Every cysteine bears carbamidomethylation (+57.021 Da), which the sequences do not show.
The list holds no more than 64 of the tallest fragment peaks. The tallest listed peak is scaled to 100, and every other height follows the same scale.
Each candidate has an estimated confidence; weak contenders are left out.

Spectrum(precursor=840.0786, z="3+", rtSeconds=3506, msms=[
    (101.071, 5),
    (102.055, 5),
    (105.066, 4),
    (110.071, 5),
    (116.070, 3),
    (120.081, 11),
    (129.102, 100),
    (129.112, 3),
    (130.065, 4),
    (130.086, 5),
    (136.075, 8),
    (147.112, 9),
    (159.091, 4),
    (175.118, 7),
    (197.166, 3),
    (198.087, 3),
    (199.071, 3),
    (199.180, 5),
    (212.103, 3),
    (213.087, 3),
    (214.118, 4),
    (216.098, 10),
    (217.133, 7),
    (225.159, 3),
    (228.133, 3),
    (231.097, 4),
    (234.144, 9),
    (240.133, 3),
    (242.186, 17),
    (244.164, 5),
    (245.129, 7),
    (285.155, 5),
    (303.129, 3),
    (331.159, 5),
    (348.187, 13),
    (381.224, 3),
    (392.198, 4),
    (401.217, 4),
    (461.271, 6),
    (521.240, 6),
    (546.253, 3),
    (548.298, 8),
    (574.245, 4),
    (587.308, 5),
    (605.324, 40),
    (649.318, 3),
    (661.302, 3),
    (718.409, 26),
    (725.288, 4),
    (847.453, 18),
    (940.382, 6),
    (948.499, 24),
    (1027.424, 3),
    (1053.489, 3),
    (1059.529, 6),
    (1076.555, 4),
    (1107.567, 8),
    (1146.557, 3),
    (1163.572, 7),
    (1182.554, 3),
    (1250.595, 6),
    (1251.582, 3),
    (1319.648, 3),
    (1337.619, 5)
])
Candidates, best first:
- LKPFFEGM[+15.9949]SQSSSQTEIGSLNSK (99%)
PTMs: oxidation on M8
Calculated mass: 2517.2057 Da
Matched intensity: 76%
Bonds covered: 11 of 22
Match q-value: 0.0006
Precursor neutral mass: 2517.214 Da
Peak identities: 101.071 immonium Q; 102.055 immonium E; 120.081 immonium F; 129.102 y1-H2O; 130.086 y1-NH3; 147.112 y1; 198.087 int(SQ-H2O); 213.087 int(TE-H2O); 216.098 int(SQ); 217.133 int(PF-CO); 225.159 b2-NH3; 228.133 int(LN); 231.097 int(TE); 234.144 y2; 242.186 b2; 245.129 int(PF); 303.129 int(SQS); 331.159 y3-NH3; 348.187 y3; 392.198 int(PFF); 401.217 b7-H2O^2+; 461.271 y4; 521.240 int(PFFE); 548.298 y5; 587.308 y6-H2O; 605.324 y6; 718.409 y7; 847.453 y8; 948.499 y9; 1059.529 y10-NH3; 1076.555 y10; 1146.557 y11-NH3; 1250.595 b11-H2O; 1319.648 y13-H2O; 1337.619 b12-H2O

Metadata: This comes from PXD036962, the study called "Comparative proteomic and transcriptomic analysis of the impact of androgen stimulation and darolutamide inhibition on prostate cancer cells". This sample is of Homo sapiens origin. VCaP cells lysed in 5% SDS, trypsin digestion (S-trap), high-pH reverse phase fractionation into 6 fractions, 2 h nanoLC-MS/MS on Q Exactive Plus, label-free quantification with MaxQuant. Sample details: strain: VCaP; material: prostate cancer cell line. Proteins were proteolysed with trypsin. Run on Q Exactive Plus, fragmented with HCD.